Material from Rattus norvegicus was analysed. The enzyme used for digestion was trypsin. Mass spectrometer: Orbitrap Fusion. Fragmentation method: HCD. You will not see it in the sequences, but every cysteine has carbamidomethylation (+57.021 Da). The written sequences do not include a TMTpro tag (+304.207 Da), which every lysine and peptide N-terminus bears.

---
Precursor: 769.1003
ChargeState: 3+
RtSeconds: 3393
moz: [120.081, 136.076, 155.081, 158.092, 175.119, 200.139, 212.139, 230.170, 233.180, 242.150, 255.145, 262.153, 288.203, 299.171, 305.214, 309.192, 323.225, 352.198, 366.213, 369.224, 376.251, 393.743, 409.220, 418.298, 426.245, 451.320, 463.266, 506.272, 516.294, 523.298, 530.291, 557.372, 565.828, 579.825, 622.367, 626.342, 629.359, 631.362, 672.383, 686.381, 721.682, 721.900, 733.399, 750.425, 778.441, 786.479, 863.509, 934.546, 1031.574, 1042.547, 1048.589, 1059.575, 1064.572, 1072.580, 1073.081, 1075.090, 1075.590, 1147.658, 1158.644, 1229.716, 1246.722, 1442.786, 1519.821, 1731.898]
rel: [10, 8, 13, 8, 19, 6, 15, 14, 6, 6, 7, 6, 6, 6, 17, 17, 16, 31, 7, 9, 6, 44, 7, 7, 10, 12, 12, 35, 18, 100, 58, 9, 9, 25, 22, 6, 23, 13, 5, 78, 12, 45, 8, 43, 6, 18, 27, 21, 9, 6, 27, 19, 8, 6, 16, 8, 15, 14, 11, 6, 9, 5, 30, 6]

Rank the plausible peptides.
LRPDGSEVVNAIQVPGPPR
Posterior probability: 0.99

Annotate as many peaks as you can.
y1 at 175.119 | y3 at 369.224 | y4 at 426.245 | y5 at 523.298 | y5++ at 262.153 | y6 at 622.367 | y7 at 750.425 | y8 at 863.509 | y9 at 934.546 | y10 at 1048.589 | y11 at 1147.658 | y12 at 1246.722 | y15 at 1519.821 | y17 at 1731.898 | b1 at 418.298 | b4 at 786.479 | b4++ at 393.743 | b7 at 1059.575 | b7++ at 530.291 | b8 at 1158.644 | b8++ at 579.825 | b9++ at 629.359 | b10++ at 686.381 | b11 at 1442.786 | b11++ at 721.900 | b12++ at 778.441 | y1-NH3 at 158.092 | y2-NH3 at 255.145 | y3-NH3 at 352.198 | y4-NH3 at 409.220 | y5-NH3 at 506.272 | y7-NH3 at 733.399 | b2-NH3 at 557.372 | b7-NH3 at 1042.547 | a7 at 1031.574 | int(PG) at 155.081 | int(IQ) at 242.150 | int(NAI) at 299.171 | intact tag at 305.214